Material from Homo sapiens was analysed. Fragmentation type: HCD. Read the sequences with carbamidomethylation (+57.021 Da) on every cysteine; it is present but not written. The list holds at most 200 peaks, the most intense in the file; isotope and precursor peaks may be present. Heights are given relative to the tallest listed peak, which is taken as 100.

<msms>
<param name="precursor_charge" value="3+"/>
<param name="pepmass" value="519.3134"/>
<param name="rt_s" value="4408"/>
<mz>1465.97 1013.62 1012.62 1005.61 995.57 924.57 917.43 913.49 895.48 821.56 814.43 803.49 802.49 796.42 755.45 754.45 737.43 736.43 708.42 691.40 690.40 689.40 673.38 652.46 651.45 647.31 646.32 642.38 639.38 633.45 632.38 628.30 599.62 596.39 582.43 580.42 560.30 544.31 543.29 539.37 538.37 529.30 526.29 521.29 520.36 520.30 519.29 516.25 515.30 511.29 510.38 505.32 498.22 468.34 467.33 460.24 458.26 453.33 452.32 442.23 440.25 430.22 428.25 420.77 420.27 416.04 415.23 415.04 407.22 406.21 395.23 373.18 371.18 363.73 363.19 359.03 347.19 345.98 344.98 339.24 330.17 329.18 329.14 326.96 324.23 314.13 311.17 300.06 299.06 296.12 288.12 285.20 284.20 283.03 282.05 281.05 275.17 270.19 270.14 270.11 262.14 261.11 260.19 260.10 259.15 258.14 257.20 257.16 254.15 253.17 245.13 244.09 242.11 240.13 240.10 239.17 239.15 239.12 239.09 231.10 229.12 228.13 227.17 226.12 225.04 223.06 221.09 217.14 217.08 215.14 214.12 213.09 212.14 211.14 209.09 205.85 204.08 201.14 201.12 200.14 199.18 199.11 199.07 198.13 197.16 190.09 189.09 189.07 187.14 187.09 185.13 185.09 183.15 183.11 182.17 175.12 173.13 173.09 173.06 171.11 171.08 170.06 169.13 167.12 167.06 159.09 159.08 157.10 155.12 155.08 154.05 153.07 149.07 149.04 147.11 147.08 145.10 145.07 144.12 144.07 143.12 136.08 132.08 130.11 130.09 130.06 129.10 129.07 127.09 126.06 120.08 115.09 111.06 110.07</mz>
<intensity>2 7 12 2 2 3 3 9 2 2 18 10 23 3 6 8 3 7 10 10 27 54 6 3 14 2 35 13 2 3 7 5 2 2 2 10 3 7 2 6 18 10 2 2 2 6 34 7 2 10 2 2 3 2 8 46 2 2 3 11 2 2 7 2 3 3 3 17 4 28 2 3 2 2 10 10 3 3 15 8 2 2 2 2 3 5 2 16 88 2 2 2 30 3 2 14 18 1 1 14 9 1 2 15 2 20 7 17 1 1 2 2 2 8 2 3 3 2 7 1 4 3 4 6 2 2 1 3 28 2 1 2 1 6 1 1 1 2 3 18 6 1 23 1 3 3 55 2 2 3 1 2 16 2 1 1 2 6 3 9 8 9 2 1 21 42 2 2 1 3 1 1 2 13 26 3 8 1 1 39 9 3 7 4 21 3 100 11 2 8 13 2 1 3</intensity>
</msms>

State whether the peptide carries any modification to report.
No, nothing to report.

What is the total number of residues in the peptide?
14 residues.

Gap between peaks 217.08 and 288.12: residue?
A residue mass of 71.04, that of alanine (A), matches the observed gap of 71.04.

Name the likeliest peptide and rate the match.
DTAKKPIIGILMQK, near certain, 99%

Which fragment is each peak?
147.11 y1, 275.17 y2, 406.21 y3, 632.38 y5, 689.40 y6, 802.49 y7, 1012.62 y9, 217.08 b2, 288.12 b3, 544.31 b5, 754.45 b7, 129.10 y1-H2O, 130.09 y1-NH3, 257.16 y2-H2O, 258.14 y2-NH3, 199.07 b2-H2O, 270.11 b3-H2O, 526.29 b5-H2O, 736.43 b7-H2O, 737.43 b7-NH3, 189.09 a2, 284.20 int IIG, 324.23 int PII, 339.24 int KPI, 452.32 int KPII, 467.33 int KKPI, 130.11 y1-H2O M+1, 190.09 a2 M+1, 259.15 y2-NH3 M+1, 285.20 int IIG M+1, 407.22 y3 M+1, 453.33 int KPII M+1, 468.34 int KKPI M+1, 690.40 y6 M+1, 691.40 y6 M+2, 755.45 b7 M+1, 1013.62 y9 M+1

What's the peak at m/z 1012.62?
What appears at m/z 1012.62 is y9, namely the last 9 residues (PIIGILMQK), charge 1+.

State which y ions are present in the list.
y1, y2, y3, y5, y6, y7 and y9.

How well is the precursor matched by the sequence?
The theoretical m/z is 519.3129, which gives an error of +1.0 ppm.

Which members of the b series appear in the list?
b2, b3, b5 and b7.